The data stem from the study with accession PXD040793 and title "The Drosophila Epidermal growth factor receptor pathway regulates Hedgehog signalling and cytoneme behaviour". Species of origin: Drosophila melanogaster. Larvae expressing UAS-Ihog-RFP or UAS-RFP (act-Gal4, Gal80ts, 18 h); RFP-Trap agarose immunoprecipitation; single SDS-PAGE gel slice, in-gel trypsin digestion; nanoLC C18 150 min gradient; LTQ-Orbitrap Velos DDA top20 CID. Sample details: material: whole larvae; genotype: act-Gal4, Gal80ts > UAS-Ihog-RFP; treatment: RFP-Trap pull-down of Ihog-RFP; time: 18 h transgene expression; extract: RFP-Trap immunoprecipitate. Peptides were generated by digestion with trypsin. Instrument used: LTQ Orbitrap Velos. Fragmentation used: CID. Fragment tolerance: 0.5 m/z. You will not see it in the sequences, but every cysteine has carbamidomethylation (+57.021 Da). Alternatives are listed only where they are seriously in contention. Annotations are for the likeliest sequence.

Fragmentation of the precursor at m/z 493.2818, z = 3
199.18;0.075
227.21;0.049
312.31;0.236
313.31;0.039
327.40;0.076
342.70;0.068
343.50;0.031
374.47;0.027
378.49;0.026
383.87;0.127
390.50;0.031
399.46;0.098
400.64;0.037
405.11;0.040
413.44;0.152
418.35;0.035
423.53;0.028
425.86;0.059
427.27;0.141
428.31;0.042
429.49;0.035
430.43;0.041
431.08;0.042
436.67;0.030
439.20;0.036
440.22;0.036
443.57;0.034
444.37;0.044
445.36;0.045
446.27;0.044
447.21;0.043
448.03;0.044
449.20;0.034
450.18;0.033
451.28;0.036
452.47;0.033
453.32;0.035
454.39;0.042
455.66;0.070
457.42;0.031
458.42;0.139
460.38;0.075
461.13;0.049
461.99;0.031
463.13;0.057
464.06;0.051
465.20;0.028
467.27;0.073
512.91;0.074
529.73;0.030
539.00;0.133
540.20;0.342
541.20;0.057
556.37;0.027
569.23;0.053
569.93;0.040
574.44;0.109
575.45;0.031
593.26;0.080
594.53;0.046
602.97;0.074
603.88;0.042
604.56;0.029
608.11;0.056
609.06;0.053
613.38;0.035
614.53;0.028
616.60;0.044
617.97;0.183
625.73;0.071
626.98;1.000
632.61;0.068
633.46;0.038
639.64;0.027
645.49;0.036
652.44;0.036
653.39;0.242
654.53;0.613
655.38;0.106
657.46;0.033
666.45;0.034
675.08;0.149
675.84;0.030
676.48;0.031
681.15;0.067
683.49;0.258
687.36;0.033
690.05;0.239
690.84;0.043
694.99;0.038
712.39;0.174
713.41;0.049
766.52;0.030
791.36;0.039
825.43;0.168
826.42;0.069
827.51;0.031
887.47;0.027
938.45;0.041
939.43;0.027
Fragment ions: 312.31: y2, 427.27: y3, 540.20: y4, 653.39: y5, 766.52: y6, 383.87: y6^2+, 539.00: y10^2+, 556.37: b5, 613.38: b6, 712.39: b7, 825.43: b8, 413.44: b8^2+, 428.31: y3 M+1, 541.20: y4 M+1, 713.41: b7 M+1, 826.42: b8 M+1
Candidate: CLKPGGVLLIDHR [secure, 99%]
PTMs: only the fixed ones
Elemental formula: C65H112N20O17S
Monoisotopic mass: 1476.8235 Da
Mass error: +0.0 ppm
Share of listed intensity explained: 25%
Bonds covered: 8 of 12
Taxon: Drosophila melanogaster
Measured neutral mass: 1476.824 Da